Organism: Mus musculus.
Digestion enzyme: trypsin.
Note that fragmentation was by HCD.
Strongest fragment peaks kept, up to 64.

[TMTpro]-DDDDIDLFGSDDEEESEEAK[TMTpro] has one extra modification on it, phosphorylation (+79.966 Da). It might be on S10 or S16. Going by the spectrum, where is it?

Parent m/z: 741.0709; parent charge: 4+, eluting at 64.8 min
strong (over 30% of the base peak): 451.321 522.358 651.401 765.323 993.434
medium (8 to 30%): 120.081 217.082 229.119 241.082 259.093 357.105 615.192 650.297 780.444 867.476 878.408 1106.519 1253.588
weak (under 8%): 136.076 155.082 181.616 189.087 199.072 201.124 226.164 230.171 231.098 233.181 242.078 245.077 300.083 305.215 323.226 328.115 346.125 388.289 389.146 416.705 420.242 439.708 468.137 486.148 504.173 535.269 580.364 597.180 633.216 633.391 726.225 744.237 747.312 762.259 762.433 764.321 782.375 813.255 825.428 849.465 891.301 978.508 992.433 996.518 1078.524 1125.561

The location is S10: [TMTpro]-DDDDIDLFGS[Phospho]DDEEESEEAK[TMTpro]. ion(s): y5 at 867.476, y6 at 996.518 and y7 at 1125.561 | fits: S10 | does not fit: S16.

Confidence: confident
Fragment ions: 120.081 (imm(F)), 189.087 (ES-CO internal), 199.072 (ES-H2O internal), 201.124 (DI-CO internal), 217.082 (ES internal), 226.164 (y1^2+), 229.119 (DI internal), 231.098 (EE-CO internal), 241.082 (EE-H2O internal), 245.077 (DE internal), 259.093 (EE internal), 305.215 (intact tag), 328.115 (EES-H2O internal), 346.125 (EES internal), 420.242 (b1), 451.321 (y1), 522.358 (y2), 535.269 (b2), 633.391 (y3-H2O), 650.297 (b3), 651.401 (y3), 747.312 (b4-H2O), 762.433 (y4-H2O), 765.323 (b4), 780.444 (y4), 849.465 (y5-H2O), 867.476 (y5), 878.408 (b5), 978.508 (y6-H2O), 993.434 (b6), 996.518 (y6), 1078.524 (a7), 1106.519 (b7), 1125.561 (y7), 1253.588 (b8)